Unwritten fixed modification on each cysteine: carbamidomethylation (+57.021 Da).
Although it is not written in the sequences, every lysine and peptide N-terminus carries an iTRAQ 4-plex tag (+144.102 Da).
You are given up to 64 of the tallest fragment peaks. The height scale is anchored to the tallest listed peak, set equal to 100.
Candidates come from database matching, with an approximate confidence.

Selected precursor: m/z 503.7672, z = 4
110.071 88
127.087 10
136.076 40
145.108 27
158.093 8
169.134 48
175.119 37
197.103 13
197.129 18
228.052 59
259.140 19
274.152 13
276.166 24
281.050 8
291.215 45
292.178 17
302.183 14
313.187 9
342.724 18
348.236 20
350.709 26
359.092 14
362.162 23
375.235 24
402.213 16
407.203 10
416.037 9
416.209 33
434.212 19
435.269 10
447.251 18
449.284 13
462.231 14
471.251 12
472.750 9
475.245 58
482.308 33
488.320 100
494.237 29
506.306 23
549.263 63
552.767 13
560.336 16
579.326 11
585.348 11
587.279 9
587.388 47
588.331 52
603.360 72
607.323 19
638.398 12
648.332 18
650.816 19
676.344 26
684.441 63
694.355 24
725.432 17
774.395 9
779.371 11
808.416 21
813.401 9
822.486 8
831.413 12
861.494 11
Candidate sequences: {"EYGLSHICSHPVLVTR": "99%"}
Elemental formula: C86[13C]3H142N25[15N]O25S
Precursor mass error: -1.7 ppm
Share of listed intensity explained: 49%
Backbone bonds with an ion: 13 of 15
From protein: Androglobin (Adgb, G3UZ78)
Position in protein: 448-463
Residues whose order the peaks leave open: Y2-G3, S9-H10
Peak labels: 175.119 [y1] | 276.166 [y2] | 375.235 [y3] | 488.320 [y4] | 587.388 [y5] | 684.441 [y6] | 342.724 [y6^2+] | 274.152 [b1] | 494.237 [b3] | 607.323 [b4] | 694.355 [b5] | 831.413 [b6] | 416.209 [b6^2+] | 472.750 [b7^2+] | 552.767 [b8^2+] | 158.093 [y1-NH3] | 259.140 [y2-NH3] | 676.344 [b5-H2O] | 813.401 [b6-H2O] | 407.203 [b6-H2O^2+] | 587.279 [b9-H2O^2+] | 579.326 [a4] | 169.134 [internal PV-CO] | 197.129 [internal PV] | 110.071 [immonium H] | 136.076 [immonium Y] | 145.108 [cleaved tag]

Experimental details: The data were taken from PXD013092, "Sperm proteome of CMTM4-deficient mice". In terms of species, the sample is from Mus musculus. The sample: material: sperm; itraq mix: Cmtm4 knockout and wild type. The proteins underwent trypsin digestion. These spectra were measured on Q Exactive.